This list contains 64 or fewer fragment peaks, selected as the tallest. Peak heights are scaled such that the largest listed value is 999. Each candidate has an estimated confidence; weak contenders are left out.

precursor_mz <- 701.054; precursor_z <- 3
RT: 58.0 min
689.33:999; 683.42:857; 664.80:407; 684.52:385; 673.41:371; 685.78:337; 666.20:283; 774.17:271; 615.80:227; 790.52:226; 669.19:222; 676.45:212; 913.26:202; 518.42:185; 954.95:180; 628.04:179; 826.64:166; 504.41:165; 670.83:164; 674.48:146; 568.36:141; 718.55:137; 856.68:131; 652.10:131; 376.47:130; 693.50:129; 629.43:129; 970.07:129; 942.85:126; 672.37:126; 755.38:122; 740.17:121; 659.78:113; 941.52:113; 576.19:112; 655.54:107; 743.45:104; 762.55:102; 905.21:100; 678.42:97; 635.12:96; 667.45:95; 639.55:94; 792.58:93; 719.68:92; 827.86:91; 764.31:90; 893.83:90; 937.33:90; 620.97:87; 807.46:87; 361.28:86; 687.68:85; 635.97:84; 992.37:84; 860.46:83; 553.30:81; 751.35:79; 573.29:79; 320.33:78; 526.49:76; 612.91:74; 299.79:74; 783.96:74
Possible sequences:
1. TTQTGSVVPALNTLTLDLTR - 90%
Modifications: none | Formula: C90H157N25O32 | Matched intensity: 15% | Backbone bonds with an ion: 3 of 19 | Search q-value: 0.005 | Measured neutral mass: 2100.140 Da
Marked peaks: 504.41 -> y4, 718.55 -> y6, 664.80 -> y12++, 683.42 -> b14-H2O++

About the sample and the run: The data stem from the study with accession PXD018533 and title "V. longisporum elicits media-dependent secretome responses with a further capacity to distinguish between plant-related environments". The sample analysed here came from Verticillium longisporum. Sample details: strain: Vl43; material: culture supernatant (exoproteome); medium: simulated xylem medium; time: 4 days in test medium after 4 days pre-culture. Enzyme used for proteolysis: trypsin. The instrument in this experiment was LTQ Orbitrap Velos; ions were fragmented by CID. Fragment tolerance: 0.5 m/z.